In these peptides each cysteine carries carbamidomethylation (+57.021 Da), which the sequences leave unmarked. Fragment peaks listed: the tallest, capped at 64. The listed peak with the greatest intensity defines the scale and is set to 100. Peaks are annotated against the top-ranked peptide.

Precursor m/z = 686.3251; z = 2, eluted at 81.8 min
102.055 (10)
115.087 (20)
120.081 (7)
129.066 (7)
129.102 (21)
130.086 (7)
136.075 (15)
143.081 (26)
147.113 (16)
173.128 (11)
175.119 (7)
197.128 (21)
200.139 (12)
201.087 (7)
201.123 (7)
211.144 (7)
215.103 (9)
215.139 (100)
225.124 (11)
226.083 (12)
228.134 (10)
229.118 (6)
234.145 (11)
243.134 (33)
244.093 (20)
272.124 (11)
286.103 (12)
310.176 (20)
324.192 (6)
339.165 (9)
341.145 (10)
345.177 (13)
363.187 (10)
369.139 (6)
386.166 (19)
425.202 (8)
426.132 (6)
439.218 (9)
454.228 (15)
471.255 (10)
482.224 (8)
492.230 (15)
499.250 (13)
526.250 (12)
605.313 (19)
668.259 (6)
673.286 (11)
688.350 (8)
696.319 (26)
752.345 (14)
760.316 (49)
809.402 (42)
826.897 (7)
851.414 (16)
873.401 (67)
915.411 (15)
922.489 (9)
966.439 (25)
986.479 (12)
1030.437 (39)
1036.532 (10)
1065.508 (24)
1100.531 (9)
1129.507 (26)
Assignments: y1 +K (147.113); y2 +S (234.145); y3 +E (363.187); y4 +E (492.230); y5 +L (605.313); y6 +M[Oxidation] (752.345); y7 +Y (915.411); y8 +D (1030.437); y9 +V (1129.507); b2 +EI (243.134); y1-H2O (129.102); y1-NH3 (130.086); y3-H2O (345.177); y6-CH4SO (688.350); y7-CH4SO (851.414); y8-CH4SO (966.439); y9-CH4SO (1065.508); b2-H2O (225.124); b3-H2O (324.192); b4-H2O (439.218); a1 (102.055); a2 (215.139); internal DYM[Oxidation] (426.132); imm Y (136.075)
Leading candidate: EIVDYM[Oxidation]LEESK, 0.90
Monoisotopic mass: 1370.6275 Da
Precursor error: +5.9 ppm
Residues whose order the peaks leave open: E1-I2

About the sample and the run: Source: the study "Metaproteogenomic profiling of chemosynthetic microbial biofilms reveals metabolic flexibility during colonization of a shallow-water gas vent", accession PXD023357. Sample details: organism: microbial mat metagenome (Epsilon- and Gammaproteobacteria); material: filamentous microbial biofilm; setting: shallow-water marine gas vent, about 3 m depth; extract: total protein, Laemmli buffer and urea, in-gel trypsin digest; method: label-free nanoLC-MS/MS, C18, Q Exactive HF, data-dependent acquisition. Proteins were subjected to digestion with trypsin.